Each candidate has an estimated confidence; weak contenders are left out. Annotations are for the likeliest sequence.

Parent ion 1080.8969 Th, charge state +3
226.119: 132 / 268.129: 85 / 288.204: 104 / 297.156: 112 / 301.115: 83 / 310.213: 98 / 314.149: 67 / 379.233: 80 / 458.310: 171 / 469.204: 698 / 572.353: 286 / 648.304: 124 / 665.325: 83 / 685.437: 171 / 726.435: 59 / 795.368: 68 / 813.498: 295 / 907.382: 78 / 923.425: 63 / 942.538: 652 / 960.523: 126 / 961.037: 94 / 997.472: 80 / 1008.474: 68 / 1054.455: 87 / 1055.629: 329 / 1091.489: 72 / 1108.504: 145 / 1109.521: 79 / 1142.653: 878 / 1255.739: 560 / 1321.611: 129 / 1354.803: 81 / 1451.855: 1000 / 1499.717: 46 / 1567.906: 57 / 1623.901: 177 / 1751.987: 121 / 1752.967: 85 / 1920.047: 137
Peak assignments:
288.20	y(2)
458.31	y(4)
572.35	y(5)
685.44	y(6)
813.50	y(7)
942.54	y(8)
1055.63	y(9)
1142.65	y(10)
1255.74	y(11)
1354.80	y(12)
1451.86	y(13)
726.44	y(13)++
1623.90	y(15)
1751.99	y(17)
1920.05	y(19)
960.52	y(19)++
1008.47	b(9)
1321.61	b(12)
226.12	int(QP)
297.16	int(QPA)
301.12	int(GAGD)
310.21	int(PVL)
314.15	int(QGQ)
469.20	int(PAGAGD)
648.30	int(PSTTFN)
Proposed peptides:
  VNPSTTFNFQGQPAGAGDPVLSIEQLNGLLR (0.99)
Mods: none
Theoretical neutral mass: 3239.6575 Da
Share of listed intensity explained: 85%
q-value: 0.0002
Protein: Chitin-binding type-2 domain-containing protein (DPMN_064731, A0A9D4CE42)
Position in protein: 620-650
Neutral mass: 3239.669 Da

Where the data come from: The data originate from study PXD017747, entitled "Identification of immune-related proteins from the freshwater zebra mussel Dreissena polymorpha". The sample comes from Dreissena polymorpha. Enzyme: trypsin. Which instrument? Q Exactive HF.